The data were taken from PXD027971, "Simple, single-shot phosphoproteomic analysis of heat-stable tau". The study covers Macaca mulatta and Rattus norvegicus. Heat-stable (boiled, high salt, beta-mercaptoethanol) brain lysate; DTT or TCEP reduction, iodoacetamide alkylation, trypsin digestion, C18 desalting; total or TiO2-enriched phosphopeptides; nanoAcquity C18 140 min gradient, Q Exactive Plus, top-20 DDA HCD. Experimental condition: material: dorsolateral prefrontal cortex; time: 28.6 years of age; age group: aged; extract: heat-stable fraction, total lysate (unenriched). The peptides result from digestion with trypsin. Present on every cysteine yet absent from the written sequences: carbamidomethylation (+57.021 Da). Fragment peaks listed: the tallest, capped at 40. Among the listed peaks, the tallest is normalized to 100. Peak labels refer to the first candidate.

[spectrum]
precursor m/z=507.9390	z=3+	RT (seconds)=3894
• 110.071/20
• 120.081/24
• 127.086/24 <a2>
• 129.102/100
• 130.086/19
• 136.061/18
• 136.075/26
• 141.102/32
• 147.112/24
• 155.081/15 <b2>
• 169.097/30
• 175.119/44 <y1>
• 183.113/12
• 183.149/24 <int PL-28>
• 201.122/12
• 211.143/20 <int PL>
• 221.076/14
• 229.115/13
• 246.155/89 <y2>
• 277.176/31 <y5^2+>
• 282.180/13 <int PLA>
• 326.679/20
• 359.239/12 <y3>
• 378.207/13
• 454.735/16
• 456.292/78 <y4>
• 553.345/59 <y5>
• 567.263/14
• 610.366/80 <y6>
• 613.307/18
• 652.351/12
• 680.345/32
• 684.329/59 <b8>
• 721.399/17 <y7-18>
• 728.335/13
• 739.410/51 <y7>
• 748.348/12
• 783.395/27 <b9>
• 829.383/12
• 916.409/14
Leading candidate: GPSKGEAGVEGPPLAR
Certainty: 0.99
Formula: C65H108N20O22
Precursor error: +0.3 ppm
Share of listed intensity explained: 55%
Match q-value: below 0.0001
Observed mass: 1520.795 Da